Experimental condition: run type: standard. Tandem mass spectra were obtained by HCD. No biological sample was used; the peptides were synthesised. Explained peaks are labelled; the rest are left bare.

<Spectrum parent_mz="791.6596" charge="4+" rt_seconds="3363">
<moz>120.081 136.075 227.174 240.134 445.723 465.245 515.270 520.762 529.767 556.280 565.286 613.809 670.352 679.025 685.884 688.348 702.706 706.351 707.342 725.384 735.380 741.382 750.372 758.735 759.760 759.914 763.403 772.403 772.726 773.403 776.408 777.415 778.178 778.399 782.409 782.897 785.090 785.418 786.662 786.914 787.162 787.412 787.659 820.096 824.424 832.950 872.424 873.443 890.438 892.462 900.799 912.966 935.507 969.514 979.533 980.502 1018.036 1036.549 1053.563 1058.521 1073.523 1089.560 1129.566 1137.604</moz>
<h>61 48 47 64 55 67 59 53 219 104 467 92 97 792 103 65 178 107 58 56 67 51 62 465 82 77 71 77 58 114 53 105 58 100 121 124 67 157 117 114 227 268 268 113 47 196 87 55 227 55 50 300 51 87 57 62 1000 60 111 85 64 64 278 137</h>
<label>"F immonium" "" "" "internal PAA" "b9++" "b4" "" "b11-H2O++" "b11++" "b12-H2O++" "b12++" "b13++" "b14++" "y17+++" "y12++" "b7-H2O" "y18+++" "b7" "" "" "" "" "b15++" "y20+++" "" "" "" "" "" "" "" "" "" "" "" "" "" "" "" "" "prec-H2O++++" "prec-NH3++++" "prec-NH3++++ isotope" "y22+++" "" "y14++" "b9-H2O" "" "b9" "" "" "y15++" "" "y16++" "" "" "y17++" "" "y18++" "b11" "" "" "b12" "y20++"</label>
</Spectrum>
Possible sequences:
1. EHVVGPSPSPAAPIC(+57.02)FFPVVEALC(+57.02)TLRGR [0.85]
2. none of these [0.15]
Mods: carbamidomethylation on C15 and carbamidomethylation on C24
Mass error: -0.4 ppm
Bond coverage: 9 of 28
Order not shown by the fragments: E1-V4, G5-S7, P8-S9, P10-A11, P18-R29